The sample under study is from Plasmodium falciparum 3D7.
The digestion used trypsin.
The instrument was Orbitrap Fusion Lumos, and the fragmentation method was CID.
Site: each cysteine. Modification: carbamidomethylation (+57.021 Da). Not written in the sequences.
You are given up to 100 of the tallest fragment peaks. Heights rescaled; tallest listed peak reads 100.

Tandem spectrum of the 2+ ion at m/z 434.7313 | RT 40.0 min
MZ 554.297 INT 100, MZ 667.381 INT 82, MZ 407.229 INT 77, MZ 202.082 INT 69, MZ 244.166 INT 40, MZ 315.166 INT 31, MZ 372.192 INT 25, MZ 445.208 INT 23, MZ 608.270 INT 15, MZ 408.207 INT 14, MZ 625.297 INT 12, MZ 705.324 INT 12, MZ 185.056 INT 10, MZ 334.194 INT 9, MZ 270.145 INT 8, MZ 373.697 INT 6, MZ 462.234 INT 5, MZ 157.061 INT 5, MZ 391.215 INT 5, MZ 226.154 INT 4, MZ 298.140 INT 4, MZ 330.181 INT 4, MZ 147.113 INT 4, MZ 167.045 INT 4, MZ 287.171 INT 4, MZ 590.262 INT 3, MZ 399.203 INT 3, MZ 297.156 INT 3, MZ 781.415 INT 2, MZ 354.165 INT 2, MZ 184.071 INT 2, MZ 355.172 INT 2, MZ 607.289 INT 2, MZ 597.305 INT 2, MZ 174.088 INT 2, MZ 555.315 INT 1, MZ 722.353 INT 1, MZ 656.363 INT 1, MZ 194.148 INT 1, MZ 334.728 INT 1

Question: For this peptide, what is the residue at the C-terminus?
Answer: Lysine [K].

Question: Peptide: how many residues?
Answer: A total of 7 residues.

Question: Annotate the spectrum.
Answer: 147.113 y(1), 244.166 y(2), 407.229 y(3), 554.297 y(4), 667.381 y(5), 334.194 y(5)^2, 391.215 y(6)^2, 202.082 b(2), 315.166 b(3), 462.234 b(4), 625.297 b(5), 722.353 b(6), 226.154 y(2)-18, 184.071 b(2)-18, 185.056 b(2)-17, 297.156 b(3)-18, 298.140 b(3)-17, 445.208 b(4)-17, 607.289 b(5)-18, 608.270 b(5)-17, 705.324 b(6)-17, 174.088 a(2), 287.171 a(3), 597.305 a(5)

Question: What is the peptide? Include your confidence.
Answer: SNLFYPK
P(correct): 0.99
Alternatives: n/a